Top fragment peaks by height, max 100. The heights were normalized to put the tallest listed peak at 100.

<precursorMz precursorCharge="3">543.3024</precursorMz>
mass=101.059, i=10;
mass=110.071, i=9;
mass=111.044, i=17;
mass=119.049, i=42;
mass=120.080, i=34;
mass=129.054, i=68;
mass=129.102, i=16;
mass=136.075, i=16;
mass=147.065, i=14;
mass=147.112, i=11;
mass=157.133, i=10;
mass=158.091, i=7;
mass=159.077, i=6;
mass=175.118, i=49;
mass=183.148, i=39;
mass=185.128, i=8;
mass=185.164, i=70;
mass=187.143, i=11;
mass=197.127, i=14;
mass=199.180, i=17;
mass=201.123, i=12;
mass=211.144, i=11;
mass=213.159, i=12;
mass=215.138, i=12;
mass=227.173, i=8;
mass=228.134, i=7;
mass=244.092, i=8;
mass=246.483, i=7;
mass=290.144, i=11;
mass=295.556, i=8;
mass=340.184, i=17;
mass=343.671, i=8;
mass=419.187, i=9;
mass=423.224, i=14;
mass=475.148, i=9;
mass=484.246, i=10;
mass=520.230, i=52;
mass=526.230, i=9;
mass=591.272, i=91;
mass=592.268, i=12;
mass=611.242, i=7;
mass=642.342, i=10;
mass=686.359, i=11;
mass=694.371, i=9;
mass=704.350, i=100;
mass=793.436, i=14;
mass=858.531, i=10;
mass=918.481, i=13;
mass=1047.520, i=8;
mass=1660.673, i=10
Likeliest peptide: VLGTPIETIIATEDR - 0.99
Modifications: none | Elemental formula: C71H122N18O25 | Theoretical neutral mass: 1626.8829 Da | Explained intensity: 61% | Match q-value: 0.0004 | Observed mass: 1626.885 Da
Annotated peaks:
704.350 y6
591.272 y5
185.164 a2
520.230 y4
175.118 y1
183.148 int(PI-CO)
199.180 int(II-CO)
340.184 int(PIE)
793.436 b8-H2O
197.127 int(TI-H2O)
918.481 y8
215.138 int(TI)
213.159 b2
211.144 int(PI)
290.144 y2
187.143 int(TI-CO)
157.133 int(IA-CO)
419.187 y3
185.128 int(IA)
1047.520 y9
227.173 int(II)
343.671 y6-H2O^2
158.091 y1-NH3
159.077 int(GT)

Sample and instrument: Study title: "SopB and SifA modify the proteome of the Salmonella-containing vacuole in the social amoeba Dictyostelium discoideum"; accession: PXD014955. Species in the dataset: Dictyostelium discoideum and Salmonella enterica subsp. enterica serovar Typhimurium str. 14028S. Sample details: fraction: gel slice 3. Digestion of the proteins employed trypsin. Fragmentation by HCD; spectra measured on Q Exactive.